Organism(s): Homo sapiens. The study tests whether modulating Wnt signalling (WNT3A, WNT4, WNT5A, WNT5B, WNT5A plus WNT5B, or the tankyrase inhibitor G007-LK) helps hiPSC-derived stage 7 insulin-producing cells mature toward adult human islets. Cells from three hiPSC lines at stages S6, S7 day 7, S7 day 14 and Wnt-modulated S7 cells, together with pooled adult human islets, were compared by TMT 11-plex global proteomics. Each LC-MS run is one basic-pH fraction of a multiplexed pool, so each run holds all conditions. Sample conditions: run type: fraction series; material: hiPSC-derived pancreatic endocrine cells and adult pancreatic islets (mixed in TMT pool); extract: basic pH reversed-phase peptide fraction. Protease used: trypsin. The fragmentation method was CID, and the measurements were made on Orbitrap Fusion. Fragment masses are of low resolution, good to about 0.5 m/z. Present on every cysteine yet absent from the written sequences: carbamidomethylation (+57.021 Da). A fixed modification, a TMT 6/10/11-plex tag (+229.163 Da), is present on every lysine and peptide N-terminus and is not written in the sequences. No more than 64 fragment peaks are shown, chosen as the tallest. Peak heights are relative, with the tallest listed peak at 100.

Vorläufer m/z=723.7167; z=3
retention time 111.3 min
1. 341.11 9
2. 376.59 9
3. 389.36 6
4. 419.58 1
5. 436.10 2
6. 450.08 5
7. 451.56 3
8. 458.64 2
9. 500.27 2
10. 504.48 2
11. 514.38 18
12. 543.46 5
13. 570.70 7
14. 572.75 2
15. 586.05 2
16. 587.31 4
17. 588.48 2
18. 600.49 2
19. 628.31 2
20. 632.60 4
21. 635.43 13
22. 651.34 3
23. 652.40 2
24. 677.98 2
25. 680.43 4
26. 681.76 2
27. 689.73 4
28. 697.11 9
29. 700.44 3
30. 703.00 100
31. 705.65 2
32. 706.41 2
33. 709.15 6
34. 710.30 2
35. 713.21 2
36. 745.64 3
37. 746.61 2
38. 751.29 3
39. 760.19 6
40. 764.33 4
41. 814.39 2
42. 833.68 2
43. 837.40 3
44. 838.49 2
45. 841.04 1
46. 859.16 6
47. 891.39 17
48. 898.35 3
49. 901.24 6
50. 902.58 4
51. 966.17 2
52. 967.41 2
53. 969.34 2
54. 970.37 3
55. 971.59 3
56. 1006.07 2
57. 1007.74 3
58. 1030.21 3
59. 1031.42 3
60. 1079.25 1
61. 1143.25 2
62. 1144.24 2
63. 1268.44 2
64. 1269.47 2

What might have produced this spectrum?
ALEHAFQLEHIM[Oxidation]DLTR (high)

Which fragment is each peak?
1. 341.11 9 b4^2
2. 376.59 9 b5^2
3. 389.36 6 y3
4. 419.58 1 unknown
5. 436.10 2 unknown
6. 450.08 5 unknown
7. 451.56 3 unknown
8. 458.64 2 unknown
9. 500.27 2 unknown
10. 504.48 2 unknown
11. 514.38 18 unknown
12. 543.46 5 b3
13. 570.70 7 unknown
14. 572.75 2 unknown
15. 586.05 2 unknown
16. 587.31 4 unknown
17. 588.48 2 unknown
18. 600.49 2 unknown
19. 628.31 2 unknown
20. 632.60 4 unknown
21. 635.43 13 unknown
22. 651.34 3 y5
23. 652.40 2 unknown
24. 677.98 2 unknown
25. 680.43 4 b4
26. 681.76 2 unknown
27. 689.73 4 unknown
28. 697.11 9 unknown
29. 700.44 3 unknown
30. 703.00 100 b10^2
31. 705.65 2 unknown
32. 706.41 2 unknown
33. 709.15 6 unknown
34. 710.30 2 unknown
35. 713.21 2 unknown
36. 745.64 3 y12^2
37. 746.61 2 unknown
38. 751.29 3 unknown
39. 760.19 6 b11^2
40. 764.33 4 y6
41. 814.39 2 unknown
42. 833.68 2 unknown
43. 837.40 3 unknown
44. 838.49 2 unknown
45. 841.04 1 unknown
46. 859.16 6 unknown
47. 891.39 17 b13^2
48. 898.35 3 b6
49. 901.24 6 unknown
50. 902.58 4 unknown
51. 966.17 2 unknown
52. 967.41 2 unknown
53. 969.34 2 unknown
54. 970.37 3 unknown
55. 971.59 3 unknown
56. 1006.07 2 unknown
57. 1007.74 3 unknown
58. 1030.21 3 unknown
59. 1031.42 3 unknown
60. 1079.25 1 unknown
61. 1143.25 2 unknown
62. 1144.24 2 unknown
63. 1268.44 2 unknown
64. 1269.47 2 unknown

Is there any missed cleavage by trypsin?
None were missed.

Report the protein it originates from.
Cytoplasmic dynein 1 heavy chain 1 (DYNC1H1, Q14204), residues 2436 to 2451.

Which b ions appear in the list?
b3, b4, b5, b6, b10, b11 and b13.

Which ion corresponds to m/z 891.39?
m/z 891.39 = b13^2; the first 13 residues (ALEHAFQLEHIMD), charge 2+.